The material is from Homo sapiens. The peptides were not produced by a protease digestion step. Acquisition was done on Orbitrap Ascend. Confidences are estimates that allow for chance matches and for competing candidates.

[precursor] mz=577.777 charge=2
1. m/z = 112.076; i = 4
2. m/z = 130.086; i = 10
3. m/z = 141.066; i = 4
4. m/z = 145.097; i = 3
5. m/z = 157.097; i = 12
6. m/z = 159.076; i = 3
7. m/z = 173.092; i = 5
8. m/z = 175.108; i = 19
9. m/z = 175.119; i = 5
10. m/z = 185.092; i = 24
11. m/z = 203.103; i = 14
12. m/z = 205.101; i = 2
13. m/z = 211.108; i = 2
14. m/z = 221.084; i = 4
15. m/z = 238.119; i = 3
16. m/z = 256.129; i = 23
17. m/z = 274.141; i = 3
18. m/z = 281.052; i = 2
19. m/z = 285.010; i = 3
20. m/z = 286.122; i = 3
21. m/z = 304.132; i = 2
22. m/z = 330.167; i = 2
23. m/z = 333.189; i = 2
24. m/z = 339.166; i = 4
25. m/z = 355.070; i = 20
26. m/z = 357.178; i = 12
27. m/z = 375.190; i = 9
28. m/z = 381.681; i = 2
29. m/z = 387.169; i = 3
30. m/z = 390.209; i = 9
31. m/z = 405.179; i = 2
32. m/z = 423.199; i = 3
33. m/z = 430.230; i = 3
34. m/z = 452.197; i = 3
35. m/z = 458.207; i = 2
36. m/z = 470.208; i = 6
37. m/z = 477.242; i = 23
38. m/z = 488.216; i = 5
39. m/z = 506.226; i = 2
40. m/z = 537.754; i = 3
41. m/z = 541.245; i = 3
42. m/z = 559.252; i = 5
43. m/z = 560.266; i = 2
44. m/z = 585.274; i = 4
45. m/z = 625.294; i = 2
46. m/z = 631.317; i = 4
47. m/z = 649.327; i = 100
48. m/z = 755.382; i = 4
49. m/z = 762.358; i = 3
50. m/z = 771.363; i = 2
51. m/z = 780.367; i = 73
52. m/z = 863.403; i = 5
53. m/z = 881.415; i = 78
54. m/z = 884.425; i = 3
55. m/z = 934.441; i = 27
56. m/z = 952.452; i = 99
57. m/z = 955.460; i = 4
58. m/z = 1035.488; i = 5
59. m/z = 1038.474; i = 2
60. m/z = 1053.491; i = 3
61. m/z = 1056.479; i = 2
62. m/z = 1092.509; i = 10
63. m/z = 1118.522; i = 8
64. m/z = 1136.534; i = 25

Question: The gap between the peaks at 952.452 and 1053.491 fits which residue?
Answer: The gap amounts to 101.039; the matching residue is threonine (T) at residue mass 101.048.

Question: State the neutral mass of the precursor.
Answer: The m/z less the proton mass (1.00728), all multiplied by 2, is 1153.539 Da.

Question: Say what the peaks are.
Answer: y7 (649.327) | y10 (952.452) | y9 (881.415) | y8 (780.367) | y10-H2O (934.441) | b2-H2O (185.092) | y5 (477.242) | b3-H2O (256.129) | a2 (175.108) | b2 (203.103) | b4-H2O (357.178) | y4 (390.209) | b4 (375.190) | b5-H2O (488.216) | y1 (175.119) | y11-H2O (1035.488) | b6-H2O (559.252) | internal TA (173.092) | y9-H2O (863.403) | internal SA-H2O (141.066) | y7-H2O (631.317) | internal ATM-H2O (286.122) | b3 (274.141) | internal TA-CO (145.097) | internal SA (159.076) | y8-H2O (762.358) | y11 (1053.491) | y3 (333.189) | y8-H2O²⁺ (381.681) | internal ATM (304.132) | b5 (506.226) | internal TATM (405.179)

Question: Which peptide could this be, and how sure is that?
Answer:
1. TTATMATSGSAR (99%)

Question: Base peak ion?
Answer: m/z 649.327 is y7: the last 7 residues (ATSGSAR), charge 1+.

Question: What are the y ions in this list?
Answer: y1, y3, y4, y5, y7, y8, y9, y10 and y11.